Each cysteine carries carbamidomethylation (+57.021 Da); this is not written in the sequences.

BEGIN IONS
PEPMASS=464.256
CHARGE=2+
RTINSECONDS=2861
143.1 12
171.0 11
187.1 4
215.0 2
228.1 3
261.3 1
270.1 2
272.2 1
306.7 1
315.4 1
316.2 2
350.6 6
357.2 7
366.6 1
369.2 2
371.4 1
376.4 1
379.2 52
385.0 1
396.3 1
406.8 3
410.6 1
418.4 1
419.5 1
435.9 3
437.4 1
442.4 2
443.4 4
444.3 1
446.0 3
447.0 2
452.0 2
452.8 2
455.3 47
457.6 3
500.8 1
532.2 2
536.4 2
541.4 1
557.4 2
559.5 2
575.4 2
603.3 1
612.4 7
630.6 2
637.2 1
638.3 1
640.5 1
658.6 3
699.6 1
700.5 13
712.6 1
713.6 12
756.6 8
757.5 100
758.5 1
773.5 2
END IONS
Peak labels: 143.1 (a2) | 171.0 (b2) | 228.1 (b3) | 379.2 (y7++) | 435.9 (y8++) | 455.3 (p-H2O++) | 658.6 (b7) | 700.5 (y6) | 757.5 (y7) | 758.5 (y7 13C) | 773.5 (b8)
Possible identities:
  GIGPAYVDK[+8.0142] (almost certain)
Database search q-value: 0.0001 | Source protein: Adenylosuccinate synthetase (purA, P65884) | Location: 131-139 | Organism: Staphylococcus aureus | Order not shown by the fragments: P4-V7

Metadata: Taxonomy: Staphylococcus aureus subsp. aureus str. Newman. enzyme=trypsin. Ion dissociation was performed by CID. Fragment tolerance: 0.5 m/z.